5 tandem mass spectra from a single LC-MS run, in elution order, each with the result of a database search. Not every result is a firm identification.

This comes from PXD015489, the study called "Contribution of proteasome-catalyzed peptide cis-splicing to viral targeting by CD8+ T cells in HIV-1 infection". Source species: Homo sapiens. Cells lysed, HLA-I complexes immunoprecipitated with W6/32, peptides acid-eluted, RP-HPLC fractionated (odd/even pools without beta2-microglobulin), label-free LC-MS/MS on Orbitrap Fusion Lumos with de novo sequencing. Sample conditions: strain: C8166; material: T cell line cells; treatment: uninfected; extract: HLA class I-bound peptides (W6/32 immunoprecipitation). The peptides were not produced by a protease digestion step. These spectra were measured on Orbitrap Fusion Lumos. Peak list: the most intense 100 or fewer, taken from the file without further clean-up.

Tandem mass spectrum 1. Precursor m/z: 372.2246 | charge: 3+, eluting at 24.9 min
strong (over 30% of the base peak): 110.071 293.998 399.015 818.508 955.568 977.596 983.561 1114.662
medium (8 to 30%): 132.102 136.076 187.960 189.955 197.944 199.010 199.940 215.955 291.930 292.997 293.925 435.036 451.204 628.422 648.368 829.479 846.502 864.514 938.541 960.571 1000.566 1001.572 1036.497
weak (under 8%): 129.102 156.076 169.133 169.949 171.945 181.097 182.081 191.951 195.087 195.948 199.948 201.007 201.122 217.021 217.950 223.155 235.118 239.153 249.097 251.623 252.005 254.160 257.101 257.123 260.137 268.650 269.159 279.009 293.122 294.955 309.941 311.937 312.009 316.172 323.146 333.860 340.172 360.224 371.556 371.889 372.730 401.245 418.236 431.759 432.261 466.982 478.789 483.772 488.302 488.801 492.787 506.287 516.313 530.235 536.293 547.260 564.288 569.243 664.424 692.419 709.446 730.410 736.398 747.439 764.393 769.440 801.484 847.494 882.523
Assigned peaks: imm H at 110.071, y1 at 132.102, b2 at 235.118, y2 at 269.159, b5-NH3^2 at 316.172, y7-NH3^2 at 432.261, b8-NH3^2 at 483.772, b5 at 648.368, int PRTRVV at 709.446, b6-NH3 at 730.410, b6 at 747.439, a7 at 818.508, b7-NH3 at 829.479, b7 at 846.502, a8 at 955.568, y8-NH3 at 960.571, y8 at 977.596, b8 at 983.561, p at 1114.662
Candidate peptides: {"HPRTRVVHL": 0.90}

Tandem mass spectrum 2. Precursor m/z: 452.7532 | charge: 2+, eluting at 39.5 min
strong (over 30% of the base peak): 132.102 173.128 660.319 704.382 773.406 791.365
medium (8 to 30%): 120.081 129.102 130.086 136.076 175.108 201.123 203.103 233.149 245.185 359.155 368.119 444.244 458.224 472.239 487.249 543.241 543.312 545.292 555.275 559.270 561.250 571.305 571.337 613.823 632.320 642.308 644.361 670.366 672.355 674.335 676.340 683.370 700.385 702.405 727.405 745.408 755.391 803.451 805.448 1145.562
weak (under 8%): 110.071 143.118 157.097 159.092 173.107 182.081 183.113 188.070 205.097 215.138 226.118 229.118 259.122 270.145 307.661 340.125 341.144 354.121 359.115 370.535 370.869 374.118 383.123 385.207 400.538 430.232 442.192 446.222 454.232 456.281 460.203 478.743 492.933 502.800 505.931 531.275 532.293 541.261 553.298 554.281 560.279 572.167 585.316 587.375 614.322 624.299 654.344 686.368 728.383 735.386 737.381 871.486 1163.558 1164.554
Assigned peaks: y1 at 132.102, a2 at 175.108, b2 at 203.103, y2 at 245.185, int DKD at 359.155, p-NH3^2 at 444.244, b4 at 446.222, int KDVL at 456.281, int DKDV at 458.224, int TDKD at 460.203, b5-H2O at 543.241, b5 at 561.250, y5 at 587.375, a6 at 632.320, b6-H2O at 642.308, b6 at 660.319, y6 at 702.405, a7 at 745.408, b7-H2O at 755.391, b7 at 773.406, y7 at 803.451
Candidate peptides: {"TTDKDVLI": 0.98}

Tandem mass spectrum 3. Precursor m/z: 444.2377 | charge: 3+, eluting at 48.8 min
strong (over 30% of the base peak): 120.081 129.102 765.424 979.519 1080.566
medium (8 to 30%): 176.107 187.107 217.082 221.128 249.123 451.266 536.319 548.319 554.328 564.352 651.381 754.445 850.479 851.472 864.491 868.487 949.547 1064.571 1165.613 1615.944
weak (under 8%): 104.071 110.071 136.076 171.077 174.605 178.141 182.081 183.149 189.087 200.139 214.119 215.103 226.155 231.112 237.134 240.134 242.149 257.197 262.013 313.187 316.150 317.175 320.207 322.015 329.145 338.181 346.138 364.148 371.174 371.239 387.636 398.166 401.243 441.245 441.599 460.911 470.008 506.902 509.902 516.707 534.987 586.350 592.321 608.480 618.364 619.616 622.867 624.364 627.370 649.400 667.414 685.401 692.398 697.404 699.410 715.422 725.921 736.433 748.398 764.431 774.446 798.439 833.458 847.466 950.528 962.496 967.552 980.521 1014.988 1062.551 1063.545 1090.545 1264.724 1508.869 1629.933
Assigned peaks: nothing assigned
Candidate peptides: none found

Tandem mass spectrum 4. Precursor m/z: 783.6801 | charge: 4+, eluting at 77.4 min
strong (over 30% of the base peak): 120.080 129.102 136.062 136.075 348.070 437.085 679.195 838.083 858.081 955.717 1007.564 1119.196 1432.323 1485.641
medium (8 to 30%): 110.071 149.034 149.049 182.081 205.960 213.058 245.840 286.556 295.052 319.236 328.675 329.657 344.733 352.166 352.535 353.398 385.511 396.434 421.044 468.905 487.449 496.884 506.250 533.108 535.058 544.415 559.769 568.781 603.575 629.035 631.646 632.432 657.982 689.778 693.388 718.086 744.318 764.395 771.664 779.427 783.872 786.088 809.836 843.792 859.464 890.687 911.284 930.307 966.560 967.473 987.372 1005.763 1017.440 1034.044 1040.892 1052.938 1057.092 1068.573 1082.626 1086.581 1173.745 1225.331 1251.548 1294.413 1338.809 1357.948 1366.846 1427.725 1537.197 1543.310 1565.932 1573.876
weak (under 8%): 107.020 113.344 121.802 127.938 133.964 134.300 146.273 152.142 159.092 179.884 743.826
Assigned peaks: nothing assigned
Candidate peptides: unassigned

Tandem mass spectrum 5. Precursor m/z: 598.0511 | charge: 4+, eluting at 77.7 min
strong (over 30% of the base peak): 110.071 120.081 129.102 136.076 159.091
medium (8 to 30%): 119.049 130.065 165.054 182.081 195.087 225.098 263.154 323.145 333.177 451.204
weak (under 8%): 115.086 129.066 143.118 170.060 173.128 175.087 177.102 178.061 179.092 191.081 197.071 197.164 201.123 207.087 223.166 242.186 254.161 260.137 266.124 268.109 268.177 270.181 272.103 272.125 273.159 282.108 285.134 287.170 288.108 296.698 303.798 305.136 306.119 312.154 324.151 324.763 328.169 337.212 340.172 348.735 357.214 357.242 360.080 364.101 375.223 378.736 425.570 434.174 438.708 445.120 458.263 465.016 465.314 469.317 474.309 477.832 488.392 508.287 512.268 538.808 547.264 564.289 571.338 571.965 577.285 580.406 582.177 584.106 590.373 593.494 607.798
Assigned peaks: nothing assigned
Candidate peptides: unidentified